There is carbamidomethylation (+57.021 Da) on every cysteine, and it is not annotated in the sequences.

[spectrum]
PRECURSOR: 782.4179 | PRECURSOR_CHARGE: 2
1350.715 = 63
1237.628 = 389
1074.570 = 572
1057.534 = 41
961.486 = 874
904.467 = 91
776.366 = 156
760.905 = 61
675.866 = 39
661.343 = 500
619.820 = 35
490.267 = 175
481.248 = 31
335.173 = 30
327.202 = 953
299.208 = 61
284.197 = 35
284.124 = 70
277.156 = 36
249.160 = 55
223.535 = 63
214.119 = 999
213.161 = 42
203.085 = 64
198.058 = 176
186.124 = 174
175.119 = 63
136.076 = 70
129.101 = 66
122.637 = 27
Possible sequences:
1. [Carbamyl]-AVLYIGKDHFTTR (confidence 90%)
Modifications: carbamylation on the N-terminus
Formula: C71H110N20O20
Calculated mass: 1562.8205 Da
Mass error: +0.5 ppm
Bond coverage: 8 of 12
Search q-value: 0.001
Protein match: Large ribosomal subunit protein uL18 (rpl18p, A0A060HR24)
Neutral mass: 1562.821 Da
Residues the ladder does not order: A1-V2, H9-T12
Fragment assignments: Imm-Y (136.076) | y1+ (175.119) | a2+ (186.124) | int(VL) (213.161) | b2+ (214.119) | int(LY-CO) (249.160) | int(LY) (277.156) | a3+ (299.208) | b3+ (327.202) | y8++ (481.248) | b4+ (490.267) | y5+ (661.343) | y11++ (675.866) | y6+ (776.366) | y7+ (904.467) | y8+ (961.486) | y9-NH3+ (1057.534) | y9+ (1074.570) | y10+ (1237.628) | y11+ (1350.715)

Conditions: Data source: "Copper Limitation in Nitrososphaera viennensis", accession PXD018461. This one is from Nitrososphaera viennensis EN76. Recorded for this sample: strain: EN76; material: cells; treatment: copper limitation (TETA chelator); time: 13 days; extract: TRIzol protein extract. The digestion used trypsin. The experiment used Q Exactive Plus as its mass spectrometer. Processing: isotope clusters collapsed and converted to charge 1; other peaks left as measured.